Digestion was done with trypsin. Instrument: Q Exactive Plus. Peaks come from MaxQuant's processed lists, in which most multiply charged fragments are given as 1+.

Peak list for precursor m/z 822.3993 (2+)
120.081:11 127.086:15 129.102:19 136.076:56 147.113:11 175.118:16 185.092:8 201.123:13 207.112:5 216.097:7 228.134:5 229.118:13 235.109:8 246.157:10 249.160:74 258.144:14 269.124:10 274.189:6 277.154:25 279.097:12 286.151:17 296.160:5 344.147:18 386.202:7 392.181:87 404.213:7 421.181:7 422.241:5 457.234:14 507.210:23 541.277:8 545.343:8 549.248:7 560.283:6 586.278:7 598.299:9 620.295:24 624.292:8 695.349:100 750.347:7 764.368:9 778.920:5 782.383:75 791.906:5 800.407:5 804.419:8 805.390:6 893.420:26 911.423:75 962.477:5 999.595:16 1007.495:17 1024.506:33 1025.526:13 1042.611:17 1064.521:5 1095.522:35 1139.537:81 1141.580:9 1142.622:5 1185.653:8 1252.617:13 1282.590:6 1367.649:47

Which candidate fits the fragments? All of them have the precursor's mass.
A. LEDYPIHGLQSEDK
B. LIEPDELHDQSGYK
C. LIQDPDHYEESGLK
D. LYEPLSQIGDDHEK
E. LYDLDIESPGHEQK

E - LYDLDIESPGHEQK. Ion types: b and y; matched: 1 for A, 1 for B, 2 for C, 3 for D and 14 for E.

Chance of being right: 99%
Annotation: y1-H2O at 129.102; immonium Y at 136.076; y1 at 147.113; int SP at 185.092; int DL-CO at 201.123; int DL at 229.118; a2 at 249.160; y2-NH3 at 258.144; b2 at 277.154; int YD at 279.097; int DLD at 344.147; y3-H2O at 386.202; b3 at 392.181; y3 at 404.213; int PGHE at 421.181; int DLDI at 457.234; int YDLD at 507.210; y4 at 541.277; y5 at 598.299; b5 at 620.295; y6 at 695.349; y7-H2O at 764.368; y7 at 782.383; y8-H2O at 893.420; y8 at 911.423; y9-NH3 at 1007.495; y9 at 1024.506; y10 at 1139.537; y11 at 1252.617; y12 at 1367.649